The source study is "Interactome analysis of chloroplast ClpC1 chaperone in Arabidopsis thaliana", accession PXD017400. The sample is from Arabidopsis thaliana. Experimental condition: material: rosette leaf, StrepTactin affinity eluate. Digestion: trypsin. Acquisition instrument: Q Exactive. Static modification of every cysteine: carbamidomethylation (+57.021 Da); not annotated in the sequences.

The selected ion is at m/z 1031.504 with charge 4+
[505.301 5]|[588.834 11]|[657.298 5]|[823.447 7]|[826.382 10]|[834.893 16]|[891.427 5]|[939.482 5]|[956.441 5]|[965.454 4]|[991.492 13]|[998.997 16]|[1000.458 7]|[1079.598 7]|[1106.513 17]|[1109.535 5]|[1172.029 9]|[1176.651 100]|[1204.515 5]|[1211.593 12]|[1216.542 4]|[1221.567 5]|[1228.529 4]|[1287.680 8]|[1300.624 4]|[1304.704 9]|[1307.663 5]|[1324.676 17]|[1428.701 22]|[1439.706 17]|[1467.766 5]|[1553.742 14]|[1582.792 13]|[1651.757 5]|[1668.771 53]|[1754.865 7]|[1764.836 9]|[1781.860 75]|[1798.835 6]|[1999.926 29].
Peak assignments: {"y5": 505.301, "y11": 1079.598, "y12": 1176.651, "y12++": 588.834, "y13": 1304.704, "y14": 1467.766, "y15": 1582.792, "b13": 1300.624, "b14": 1428.701, "b17": 1798.835, "b19": 1999.926, "b19++": 1000.458, "b21++": 1106.513, "b22++": 1172.029, "b23++": 1221.567, "y13-NH3": 1287.680, "b9-H2O": 823.447, "b17-NH3": 1781.860, "b17-NH3++": 891.427}
Assignment: LVAGEQAATSEKDQPSWSNPDMVVDYQPSSSSLITIGSK
Confidence: 90%
Modifications: none | Intensity explained: 60% | From protein: (thale cress) hypothetical protein (At3g29240, A0A384KBC8) | Location: 85-123 | Residues whose order the peaks leave open: L1-D13, P15-W17, S18-N19, P20-D21, S29-I34, T35-K39